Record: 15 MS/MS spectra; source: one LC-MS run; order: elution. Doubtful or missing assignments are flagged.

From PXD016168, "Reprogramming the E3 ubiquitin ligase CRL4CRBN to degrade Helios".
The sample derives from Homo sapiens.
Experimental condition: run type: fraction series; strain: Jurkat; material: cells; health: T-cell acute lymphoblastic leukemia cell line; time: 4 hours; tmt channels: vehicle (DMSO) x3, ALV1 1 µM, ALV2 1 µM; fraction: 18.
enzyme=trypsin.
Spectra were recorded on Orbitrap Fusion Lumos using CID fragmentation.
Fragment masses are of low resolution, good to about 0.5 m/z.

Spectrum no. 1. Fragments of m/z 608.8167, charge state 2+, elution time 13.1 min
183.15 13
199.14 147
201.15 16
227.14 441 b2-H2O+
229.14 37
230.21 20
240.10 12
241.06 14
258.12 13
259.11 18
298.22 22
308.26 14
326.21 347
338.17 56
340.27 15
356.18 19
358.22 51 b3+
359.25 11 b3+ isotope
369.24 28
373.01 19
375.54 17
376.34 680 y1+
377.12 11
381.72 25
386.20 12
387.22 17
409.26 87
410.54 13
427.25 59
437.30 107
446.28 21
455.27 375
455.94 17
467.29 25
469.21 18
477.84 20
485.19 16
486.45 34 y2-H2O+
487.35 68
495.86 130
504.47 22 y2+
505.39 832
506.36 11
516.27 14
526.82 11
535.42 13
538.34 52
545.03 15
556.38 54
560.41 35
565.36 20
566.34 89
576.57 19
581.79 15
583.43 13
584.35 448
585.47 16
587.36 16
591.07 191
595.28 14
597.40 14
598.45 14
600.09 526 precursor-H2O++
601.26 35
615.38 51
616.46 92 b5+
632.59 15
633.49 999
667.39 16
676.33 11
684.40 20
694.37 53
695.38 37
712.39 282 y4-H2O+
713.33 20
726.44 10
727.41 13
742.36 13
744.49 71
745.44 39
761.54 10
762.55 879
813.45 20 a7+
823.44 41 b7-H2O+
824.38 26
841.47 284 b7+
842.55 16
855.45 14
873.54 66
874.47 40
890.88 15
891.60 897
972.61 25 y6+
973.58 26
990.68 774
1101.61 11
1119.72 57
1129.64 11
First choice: [+42.0106]-DSLEEPQK[+229.1629] (75%)

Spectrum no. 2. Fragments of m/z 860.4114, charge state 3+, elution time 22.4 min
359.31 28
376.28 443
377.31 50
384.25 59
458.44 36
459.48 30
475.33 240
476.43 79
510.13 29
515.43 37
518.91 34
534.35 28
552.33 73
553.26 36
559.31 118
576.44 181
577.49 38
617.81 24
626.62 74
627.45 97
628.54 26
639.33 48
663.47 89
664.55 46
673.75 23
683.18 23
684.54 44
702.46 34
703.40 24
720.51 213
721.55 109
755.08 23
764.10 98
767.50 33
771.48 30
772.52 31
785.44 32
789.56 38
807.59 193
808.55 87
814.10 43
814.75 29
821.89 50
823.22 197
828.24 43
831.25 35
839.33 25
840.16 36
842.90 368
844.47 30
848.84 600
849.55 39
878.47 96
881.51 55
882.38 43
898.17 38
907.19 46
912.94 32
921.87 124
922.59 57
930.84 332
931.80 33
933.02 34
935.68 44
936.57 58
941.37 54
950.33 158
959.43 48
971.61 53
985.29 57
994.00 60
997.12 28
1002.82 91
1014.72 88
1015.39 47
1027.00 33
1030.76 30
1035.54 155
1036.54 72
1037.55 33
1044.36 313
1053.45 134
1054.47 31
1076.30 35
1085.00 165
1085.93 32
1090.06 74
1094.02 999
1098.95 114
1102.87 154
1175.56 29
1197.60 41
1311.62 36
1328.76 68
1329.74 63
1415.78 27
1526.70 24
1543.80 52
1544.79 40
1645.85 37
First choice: unassigned

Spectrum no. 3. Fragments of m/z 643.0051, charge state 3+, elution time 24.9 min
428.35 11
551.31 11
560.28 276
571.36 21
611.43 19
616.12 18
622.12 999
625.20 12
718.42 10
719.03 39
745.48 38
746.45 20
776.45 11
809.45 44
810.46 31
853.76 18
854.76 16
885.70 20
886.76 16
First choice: unidentified

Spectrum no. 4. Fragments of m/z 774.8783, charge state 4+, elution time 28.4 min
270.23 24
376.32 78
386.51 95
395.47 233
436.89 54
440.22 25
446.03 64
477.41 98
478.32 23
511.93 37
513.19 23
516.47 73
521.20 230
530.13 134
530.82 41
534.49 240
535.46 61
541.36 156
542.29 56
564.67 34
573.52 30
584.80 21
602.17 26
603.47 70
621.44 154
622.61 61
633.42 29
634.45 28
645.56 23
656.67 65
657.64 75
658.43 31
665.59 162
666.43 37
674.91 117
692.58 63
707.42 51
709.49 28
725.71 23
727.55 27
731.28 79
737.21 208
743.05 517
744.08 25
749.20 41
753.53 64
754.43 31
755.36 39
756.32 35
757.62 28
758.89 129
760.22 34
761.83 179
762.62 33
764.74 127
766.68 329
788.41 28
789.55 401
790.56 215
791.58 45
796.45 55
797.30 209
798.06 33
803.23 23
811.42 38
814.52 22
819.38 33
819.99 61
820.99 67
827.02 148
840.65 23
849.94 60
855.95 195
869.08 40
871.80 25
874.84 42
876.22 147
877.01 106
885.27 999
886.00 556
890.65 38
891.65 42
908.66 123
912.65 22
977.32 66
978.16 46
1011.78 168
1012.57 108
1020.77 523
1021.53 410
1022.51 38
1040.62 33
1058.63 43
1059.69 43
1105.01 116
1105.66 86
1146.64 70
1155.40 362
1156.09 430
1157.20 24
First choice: unidentified

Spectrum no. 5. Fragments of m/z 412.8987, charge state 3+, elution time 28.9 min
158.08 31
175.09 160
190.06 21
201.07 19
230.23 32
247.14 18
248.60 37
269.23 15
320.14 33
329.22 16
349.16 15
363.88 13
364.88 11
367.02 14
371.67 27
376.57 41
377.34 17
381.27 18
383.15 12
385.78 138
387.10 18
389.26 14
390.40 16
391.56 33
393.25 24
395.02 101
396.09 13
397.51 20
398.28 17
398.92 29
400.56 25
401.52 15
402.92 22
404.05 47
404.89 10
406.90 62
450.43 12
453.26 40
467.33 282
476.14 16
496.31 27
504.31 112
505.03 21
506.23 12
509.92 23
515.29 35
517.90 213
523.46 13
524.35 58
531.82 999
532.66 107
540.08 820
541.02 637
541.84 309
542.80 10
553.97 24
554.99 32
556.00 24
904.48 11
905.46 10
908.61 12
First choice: no peptide assigned

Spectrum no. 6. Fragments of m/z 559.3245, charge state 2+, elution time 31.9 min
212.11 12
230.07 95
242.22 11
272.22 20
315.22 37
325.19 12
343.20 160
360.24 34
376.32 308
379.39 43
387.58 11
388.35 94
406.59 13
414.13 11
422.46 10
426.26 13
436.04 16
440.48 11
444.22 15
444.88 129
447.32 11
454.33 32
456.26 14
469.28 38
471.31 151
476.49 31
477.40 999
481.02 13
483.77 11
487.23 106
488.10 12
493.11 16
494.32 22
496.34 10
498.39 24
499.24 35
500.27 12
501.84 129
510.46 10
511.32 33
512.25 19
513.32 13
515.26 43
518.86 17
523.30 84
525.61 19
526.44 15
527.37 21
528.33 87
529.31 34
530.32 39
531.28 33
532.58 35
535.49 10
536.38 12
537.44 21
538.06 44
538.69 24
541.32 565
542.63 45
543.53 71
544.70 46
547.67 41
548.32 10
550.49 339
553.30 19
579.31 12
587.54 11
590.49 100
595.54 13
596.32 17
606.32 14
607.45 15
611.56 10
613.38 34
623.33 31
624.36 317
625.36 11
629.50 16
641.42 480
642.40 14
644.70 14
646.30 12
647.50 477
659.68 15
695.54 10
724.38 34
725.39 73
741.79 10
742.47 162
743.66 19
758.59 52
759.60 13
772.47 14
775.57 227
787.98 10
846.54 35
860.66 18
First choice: no reliable match

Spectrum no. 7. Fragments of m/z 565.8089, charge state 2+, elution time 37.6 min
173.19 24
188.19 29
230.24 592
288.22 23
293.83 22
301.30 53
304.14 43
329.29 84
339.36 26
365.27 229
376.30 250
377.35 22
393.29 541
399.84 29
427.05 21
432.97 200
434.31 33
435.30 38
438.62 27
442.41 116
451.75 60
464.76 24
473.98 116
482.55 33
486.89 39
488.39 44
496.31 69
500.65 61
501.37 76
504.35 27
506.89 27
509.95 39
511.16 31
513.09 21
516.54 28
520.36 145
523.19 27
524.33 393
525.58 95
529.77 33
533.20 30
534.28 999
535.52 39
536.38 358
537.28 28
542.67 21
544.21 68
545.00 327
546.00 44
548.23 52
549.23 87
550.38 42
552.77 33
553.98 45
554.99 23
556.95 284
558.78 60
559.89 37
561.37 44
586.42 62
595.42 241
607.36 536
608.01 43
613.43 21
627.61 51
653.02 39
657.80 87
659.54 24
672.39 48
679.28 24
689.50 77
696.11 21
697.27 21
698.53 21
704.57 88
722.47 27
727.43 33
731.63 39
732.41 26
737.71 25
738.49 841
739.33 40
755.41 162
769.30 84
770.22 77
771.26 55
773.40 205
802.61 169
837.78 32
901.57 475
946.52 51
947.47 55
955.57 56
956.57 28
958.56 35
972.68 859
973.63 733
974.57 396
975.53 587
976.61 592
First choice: unknown

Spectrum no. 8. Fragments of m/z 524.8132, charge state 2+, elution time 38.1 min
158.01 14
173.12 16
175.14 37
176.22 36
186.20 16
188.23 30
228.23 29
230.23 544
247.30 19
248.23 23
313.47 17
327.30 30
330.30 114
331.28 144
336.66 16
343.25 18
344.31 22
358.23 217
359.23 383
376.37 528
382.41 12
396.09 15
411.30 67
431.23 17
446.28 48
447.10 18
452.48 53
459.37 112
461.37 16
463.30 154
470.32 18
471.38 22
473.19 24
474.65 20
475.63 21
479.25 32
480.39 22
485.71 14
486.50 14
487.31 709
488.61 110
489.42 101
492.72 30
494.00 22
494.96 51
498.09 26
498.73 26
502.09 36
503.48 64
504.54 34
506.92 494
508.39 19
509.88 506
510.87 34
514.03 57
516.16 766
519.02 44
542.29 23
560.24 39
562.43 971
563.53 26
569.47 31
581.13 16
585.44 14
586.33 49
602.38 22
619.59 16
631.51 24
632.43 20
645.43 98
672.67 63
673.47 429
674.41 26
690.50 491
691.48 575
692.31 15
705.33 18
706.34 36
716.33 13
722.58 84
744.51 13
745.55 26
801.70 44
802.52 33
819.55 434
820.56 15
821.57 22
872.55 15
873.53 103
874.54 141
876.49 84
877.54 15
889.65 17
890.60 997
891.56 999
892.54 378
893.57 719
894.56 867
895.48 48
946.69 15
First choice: unassigned

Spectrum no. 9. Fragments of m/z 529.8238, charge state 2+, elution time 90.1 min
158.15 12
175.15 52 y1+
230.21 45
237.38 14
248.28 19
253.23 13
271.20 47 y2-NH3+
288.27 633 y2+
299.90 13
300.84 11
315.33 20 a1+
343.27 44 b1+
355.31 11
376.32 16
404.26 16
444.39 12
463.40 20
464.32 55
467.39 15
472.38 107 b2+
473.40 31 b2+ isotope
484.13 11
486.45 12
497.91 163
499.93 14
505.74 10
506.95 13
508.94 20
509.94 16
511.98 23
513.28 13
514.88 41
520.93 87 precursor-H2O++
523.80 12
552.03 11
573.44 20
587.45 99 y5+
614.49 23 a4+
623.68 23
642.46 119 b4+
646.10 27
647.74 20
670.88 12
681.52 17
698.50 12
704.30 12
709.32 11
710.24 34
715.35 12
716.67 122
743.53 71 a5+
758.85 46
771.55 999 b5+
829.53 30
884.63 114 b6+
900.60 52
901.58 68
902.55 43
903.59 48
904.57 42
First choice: [+229.1629]-LEGLELR (65%)

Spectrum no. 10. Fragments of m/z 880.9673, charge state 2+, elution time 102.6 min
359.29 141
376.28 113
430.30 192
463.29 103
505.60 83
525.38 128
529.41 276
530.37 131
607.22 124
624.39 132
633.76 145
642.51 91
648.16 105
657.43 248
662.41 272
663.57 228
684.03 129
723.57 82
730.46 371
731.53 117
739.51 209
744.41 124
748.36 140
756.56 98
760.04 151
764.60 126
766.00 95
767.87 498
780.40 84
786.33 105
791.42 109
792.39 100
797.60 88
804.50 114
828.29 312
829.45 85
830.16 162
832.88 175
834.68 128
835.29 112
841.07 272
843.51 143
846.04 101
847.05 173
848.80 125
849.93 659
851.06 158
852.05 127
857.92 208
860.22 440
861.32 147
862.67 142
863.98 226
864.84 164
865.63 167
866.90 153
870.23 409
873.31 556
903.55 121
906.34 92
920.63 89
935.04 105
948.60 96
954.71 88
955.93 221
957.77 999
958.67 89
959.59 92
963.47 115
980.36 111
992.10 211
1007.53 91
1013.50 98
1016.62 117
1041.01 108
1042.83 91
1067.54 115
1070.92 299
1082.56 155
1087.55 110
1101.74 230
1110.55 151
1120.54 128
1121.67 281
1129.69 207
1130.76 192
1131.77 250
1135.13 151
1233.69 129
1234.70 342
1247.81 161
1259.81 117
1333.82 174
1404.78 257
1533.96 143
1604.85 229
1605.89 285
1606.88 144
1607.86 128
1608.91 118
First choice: unidentified

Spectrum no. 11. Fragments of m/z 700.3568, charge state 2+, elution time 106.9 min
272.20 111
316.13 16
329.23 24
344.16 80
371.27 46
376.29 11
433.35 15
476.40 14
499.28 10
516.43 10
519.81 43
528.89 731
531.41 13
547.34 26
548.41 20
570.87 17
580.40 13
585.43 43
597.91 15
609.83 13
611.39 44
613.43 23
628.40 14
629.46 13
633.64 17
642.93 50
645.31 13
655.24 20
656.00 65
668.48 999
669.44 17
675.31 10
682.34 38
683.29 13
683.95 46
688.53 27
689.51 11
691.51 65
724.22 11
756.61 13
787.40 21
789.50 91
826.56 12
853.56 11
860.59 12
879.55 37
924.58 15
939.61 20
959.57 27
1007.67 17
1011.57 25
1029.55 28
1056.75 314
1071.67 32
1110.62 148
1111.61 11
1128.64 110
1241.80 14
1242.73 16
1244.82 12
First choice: no confident match

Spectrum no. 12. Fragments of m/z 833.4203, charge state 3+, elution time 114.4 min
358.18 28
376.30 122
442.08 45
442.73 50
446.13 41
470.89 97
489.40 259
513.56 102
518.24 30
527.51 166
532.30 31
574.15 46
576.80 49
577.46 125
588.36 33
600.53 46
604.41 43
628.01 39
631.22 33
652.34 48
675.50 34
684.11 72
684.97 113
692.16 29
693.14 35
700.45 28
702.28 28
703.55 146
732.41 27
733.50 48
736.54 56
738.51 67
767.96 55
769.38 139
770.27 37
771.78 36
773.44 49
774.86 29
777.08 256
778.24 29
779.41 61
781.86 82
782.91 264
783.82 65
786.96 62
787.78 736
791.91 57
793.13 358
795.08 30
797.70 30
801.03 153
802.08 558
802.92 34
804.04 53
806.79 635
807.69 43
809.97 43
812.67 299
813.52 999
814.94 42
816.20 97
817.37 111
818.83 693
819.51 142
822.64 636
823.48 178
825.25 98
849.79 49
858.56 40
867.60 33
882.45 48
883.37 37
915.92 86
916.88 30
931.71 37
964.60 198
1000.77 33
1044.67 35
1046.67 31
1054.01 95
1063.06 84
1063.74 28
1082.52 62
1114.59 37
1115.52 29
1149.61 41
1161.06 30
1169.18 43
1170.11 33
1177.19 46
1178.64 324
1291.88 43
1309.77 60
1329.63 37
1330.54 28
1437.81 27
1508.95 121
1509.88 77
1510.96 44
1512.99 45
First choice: unassigned

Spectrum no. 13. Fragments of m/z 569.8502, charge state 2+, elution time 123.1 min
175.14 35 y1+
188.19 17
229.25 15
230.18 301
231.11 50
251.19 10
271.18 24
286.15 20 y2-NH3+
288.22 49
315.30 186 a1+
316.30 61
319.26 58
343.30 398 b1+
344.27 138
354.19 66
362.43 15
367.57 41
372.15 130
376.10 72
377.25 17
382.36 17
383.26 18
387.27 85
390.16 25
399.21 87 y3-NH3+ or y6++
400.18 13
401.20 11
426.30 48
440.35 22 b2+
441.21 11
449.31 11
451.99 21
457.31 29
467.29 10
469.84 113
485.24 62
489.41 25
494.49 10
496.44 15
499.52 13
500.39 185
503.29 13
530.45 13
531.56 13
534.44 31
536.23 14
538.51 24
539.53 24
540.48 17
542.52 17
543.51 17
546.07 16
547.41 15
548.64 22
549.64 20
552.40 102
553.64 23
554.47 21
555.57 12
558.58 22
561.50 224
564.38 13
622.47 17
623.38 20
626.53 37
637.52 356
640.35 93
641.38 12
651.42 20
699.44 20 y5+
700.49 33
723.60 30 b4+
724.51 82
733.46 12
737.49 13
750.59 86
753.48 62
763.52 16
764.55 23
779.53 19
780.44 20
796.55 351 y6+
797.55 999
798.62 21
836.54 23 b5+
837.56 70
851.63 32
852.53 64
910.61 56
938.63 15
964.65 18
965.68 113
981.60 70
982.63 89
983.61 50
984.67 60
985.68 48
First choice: [+229.1629]-LPPWLQR (40%)

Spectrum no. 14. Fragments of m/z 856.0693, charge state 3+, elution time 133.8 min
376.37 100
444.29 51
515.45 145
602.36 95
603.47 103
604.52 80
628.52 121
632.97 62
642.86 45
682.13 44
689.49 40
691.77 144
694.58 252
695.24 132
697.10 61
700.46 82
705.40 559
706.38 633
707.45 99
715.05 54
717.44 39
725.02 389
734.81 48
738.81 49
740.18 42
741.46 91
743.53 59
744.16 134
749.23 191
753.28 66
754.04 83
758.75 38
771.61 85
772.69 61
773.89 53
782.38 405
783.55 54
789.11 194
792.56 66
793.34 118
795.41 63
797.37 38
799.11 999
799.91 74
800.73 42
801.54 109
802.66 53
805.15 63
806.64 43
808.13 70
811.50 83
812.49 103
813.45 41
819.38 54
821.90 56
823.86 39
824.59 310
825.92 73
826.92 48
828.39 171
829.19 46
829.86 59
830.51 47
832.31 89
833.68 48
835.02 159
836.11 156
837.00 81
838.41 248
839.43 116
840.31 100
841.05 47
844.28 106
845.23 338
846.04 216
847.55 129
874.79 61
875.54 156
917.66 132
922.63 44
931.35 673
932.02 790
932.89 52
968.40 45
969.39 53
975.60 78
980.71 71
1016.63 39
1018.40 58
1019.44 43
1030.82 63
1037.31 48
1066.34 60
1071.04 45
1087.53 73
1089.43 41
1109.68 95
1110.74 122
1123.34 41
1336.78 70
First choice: no confident match

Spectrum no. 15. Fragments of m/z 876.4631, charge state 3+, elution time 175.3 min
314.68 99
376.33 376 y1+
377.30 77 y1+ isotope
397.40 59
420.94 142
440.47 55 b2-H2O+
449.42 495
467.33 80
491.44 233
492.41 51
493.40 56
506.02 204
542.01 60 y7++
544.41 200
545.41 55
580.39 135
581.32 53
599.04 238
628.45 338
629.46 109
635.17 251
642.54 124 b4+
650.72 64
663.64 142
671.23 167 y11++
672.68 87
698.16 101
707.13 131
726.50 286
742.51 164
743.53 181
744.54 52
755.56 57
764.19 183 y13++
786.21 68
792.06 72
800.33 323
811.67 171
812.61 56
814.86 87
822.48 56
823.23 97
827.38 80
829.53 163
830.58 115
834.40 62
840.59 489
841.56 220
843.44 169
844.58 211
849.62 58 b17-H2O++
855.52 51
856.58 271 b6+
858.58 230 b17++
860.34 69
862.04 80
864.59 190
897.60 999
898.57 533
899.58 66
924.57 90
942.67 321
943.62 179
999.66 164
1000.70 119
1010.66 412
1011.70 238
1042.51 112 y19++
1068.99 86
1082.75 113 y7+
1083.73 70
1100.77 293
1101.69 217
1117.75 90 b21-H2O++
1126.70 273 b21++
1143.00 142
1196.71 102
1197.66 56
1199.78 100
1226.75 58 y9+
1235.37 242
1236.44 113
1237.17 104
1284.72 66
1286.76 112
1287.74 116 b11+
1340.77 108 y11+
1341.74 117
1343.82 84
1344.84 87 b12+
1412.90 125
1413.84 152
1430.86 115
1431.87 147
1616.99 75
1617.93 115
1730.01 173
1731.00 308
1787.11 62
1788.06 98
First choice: [+229.1629]-MPSPVDASSADGGSGLGSHRRK[+229.1629] (65%)